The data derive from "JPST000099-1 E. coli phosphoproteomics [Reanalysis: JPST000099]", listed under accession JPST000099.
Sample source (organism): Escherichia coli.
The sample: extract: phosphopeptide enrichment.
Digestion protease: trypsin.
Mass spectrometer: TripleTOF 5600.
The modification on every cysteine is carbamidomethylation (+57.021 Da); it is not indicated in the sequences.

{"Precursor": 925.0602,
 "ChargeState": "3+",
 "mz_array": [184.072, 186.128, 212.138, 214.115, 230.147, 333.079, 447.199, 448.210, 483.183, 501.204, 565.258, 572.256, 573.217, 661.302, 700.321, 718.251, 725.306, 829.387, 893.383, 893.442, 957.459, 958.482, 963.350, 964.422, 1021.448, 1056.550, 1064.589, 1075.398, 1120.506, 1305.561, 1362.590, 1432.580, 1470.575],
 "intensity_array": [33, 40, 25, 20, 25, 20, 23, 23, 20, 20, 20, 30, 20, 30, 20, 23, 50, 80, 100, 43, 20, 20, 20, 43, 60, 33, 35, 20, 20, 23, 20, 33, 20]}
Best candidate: NVGSFDNNDENVGSGM(ox)VGAPACGDVM(ox)K
Confidence in the match: highly likely, 90%
Not ruled out: none
Modified residues: oxidation on M16 and oxidation on M26; Molecular formula: C110H173N33O45S3; Monoisotopic mass: 2772.1425 Da; Error: +5.8 ppm; Matched intensity: 45%; Bond coverage: 7 of 26; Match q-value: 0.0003; Taxon: Escherichia coli; Stretches of unproven order: N1-V2, G3-M16, P20-A21, G23-K27
Peaks accounted for:
| m/z | ion |
|---|---|
| 893.383 | y8 |
| 829.387 | y8-CH4SO |
| 1021.448 | y10 |
| 725.306 | y6 |
| 964.422 | y9 |
| 1432.580 | b14-NH3 |
| 447.199 | y8++ |
| 1075.398 | b10-NH3 |
| 214.115 | b2 |
| 565.258 | y5 |
| 1120.506 | y11 |